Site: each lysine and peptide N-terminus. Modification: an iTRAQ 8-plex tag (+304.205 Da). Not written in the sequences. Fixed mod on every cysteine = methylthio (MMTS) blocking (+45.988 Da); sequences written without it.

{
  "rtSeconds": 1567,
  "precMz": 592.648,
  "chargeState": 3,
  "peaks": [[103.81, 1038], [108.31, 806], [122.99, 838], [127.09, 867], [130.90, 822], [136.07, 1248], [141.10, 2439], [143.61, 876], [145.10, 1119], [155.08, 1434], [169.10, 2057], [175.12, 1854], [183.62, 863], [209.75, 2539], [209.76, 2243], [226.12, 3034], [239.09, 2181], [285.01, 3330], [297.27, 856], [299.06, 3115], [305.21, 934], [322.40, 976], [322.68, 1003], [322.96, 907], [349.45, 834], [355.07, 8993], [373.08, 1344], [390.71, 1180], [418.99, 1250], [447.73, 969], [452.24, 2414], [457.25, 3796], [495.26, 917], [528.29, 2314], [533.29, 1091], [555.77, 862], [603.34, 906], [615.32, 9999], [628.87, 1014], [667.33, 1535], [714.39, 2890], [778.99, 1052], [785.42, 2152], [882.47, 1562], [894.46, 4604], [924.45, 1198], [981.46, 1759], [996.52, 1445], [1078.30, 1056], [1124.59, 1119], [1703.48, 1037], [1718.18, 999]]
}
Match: M(ox)TNLGGPAVSAPQGR, probability 99%
Modifications: oxidation on M1
Calculated mass: 1774.9303 Da
Bonds covered: 10 of 14
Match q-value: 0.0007
Residues the ladder does not order: T2-N3, P12-G14
Ion assignments:
175.12,y1
226.12,GPA internal
305.21,whole tag
452.24,b1
457.25,y4
528.29,y5
603.34,b3-CH4SO
615.32,y6
667.33,b3
714.39,y7
785.42,y8
882.47,y9
894.46,b6
996.52,y11

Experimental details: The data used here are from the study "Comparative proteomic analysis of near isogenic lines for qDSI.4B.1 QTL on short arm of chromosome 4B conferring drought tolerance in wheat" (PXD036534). Source species: Triticum aestivum. Sample details: strain: near-isogenic line pair qDSI.4B.1-8; material: flag leaf; time: 7 days after anthesis; fraction: 8. Proteins were digested with trypsin. Tandem mass spectra were obtained on Q Exactive HF.